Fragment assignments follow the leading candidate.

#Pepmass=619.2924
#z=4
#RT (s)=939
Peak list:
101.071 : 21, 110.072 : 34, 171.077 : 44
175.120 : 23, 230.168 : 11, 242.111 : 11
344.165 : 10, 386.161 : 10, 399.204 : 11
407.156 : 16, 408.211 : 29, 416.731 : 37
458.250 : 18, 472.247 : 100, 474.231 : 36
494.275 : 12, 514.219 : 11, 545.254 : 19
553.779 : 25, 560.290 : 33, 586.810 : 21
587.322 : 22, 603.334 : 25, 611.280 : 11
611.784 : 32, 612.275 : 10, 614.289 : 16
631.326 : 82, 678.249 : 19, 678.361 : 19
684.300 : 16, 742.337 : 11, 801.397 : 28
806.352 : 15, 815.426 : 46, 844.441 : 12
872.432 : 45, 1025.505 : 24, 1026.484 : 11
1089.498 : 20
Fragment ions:
  101.071 imm. Q
  175.120 y1
  474.231 y4
  545.254 y10++
  560.290 b4
  603.334 a5
  614.289 y6-CH4SO
  631.326 b5
  801.397 b7
  806.352 y7
  844.441 a8
  872.432 b8
  1025.505 y10-CH4SO
  1089.498 y10
Match: [+229.1629]-GDTGAP[+15.9949]GAP[+15.9949]GSQGAP[+15.9949]GLQGM[+15.9949]P[+15.9949]GER
Certainty: low

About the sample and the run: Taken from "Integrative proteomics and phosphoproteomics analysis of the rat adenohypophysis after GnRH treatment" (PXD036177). Material from Rattus norvegicus was analysed. The sample: material: adenohypophysis; multiplexed conditions: negative control and GnRH (gonadorelin) treated. The protease used was trypsin. Instrument used: Q Exactive HF. Fragmentation used: HCD.